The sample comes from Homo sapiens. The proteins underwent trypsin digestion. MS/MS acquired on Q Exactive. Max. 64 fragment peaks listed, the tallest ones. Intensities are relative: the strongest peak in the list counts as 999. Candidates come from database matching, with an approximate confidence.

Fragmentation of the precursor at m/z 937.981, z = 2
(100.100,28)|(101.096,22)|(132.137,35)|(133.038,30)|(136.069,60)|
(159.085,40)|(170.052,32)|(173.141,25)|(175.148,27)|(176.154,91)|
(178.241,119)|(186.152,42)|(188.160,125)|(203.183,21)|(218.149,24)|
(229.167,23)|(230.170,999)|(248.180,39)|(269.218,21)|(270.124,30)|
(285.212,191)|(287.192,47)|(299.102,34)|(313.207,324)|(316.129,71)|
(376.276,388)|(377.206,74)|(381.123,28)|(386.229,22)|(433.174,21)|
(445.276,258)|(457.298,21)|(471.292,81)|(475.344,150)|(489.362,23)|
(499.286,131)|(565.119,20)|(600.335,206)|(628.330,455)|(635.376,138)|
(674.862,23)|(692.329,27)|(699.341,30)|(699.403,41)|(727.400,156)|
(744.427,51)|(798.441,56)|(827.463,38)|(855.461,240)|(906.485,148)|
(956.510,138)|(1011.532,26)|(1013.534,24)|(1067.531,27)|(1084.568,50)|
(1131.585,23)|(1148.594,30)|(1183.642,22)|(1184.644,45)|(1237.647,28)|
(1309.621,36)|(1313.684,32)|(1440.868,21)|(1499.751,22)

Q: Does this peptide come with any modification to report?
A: Yes. Mods: a TMT 6/10/11-plex tag on the N-terminus, oxidation on M1, carbamidomethylation on C9 and a TMT 6/10/11-plex tag on K11.

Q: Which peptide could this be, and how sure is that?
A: (tmt)-M(ox)WEVQTGYC(cam)VK(tmt) (0.99)

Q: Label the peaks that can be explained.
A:
whole tag	230.170
y1+	376.276
b1+	377.206
int. GYC(cam)	381.123
y2+	475.344
b2-CH4SO+	499.286
b3-CH4SO+	628.330
y3+	635.376
b3+	692.329
b4-CH4SO+	727.400
y4+	798.441
y5+	855.461
y6+	956.510
b7-CH4SO+	1013.534
y7+	1084.568
y8+	1183.642

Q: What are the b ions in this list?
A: b1 and b3.